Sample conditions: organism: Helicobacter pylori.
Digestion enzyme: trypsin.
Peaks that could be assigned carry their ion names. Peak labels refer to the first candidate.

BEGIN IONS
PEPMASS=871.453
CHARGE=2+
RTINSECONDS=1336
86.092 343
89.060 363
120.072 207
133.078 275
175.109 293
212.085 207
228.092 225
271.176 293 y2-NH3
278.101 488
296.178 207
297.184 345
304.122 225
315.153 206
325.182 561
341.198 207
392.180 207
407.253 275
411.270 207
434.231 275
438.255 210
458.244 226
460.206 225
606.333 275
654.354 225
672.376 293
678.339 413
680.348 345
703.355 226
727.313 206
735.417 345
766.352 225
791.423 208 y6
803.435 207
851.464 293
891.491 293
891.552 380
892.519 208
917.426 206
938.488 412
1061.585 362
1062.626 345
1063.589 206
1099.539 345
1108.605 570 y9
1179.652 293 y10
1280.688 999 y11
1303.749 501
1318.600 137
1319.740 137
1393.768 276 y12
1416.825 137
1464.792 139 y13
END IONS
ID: YGGAITAGLFLNEFIR - 90%
Monoisotopic mass: 1740.9199 Da
Matched intensity: 18%
Bonds covered: 6 of 15
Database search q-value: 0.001
Protein match: Cytosol aminopeptidase (pepA, O25294)
Residues: 433-448
Protein's organism: Helicobacter pylori
Order not fixed by the main ion series: Y1-G3, G8-F10, L11-R16